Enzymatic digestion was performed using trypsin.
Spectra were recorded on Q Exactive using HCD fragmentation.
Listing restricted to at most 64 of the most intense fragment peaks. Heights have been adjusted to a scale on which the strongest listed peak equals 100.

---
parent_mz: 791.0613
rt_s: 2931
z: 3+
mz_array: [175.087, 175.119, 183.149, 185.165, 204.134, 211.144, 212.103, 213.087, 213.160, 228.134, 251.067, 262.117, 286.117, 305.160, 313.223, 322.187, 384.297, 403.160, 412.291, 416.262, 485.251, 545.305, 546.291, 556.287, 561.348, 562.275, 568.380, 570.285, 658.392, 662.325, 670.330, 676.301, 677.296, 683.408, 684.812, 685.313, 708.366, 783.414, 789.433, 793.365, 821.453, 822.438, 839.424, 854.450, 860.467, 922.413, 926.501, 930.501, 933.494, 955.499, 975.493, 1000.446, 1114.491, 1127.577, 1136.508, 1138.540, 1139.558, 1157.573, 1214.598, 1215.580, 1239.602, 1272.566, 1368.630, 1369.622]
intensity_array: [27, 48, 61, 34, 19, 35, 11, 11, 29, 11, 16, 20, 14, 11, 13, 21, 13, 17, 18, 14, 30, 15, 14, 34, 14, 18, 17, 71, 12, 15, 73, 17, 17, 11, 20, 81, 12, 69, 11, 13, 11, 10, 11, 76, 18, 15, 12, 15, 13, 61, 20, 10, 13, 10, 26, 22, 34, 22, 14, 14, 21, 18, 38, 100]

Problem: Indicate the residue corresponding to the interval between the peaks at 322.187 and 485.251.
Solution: gap=163.064; residue=tyrosine (Y); residue mass=163.063

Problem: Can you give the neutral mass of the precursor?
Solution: 2370.162 Da. Working: subtract the proton mass 1.00728 from the m/z, then multiply by 3.

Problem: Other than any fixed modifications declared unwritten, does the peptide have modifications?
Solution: Yes - oxidation on W14.

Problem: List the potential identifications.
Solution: KIAVGVDNESGGSW(ox)TALNAYFR
Match confidence: 90%
Not ruled out: none close

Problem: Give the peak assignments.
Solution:
ion	m/z
y1	175.12
y2	322.19
y3	485.25
y4	556.29
y5	670.33
y6	783.41
y7	854.45
y8	955.50
y9	1157.57
b3	313.22
b4	412.29
b6	568.38
b7	683.41
b9	926.50
b12	1127.58
b13	1214.60
y2-NH3	305.16
y9-H2O	1139.56
y9-H2O^2	570.29
a4	384.30
int(LN)	228.13

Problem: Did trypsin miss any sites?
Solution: Yes: after K1 (1 in all).

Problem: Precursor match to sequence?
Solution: The calculated m/z comes out at 791.0608, for an error of +0.7 ppm.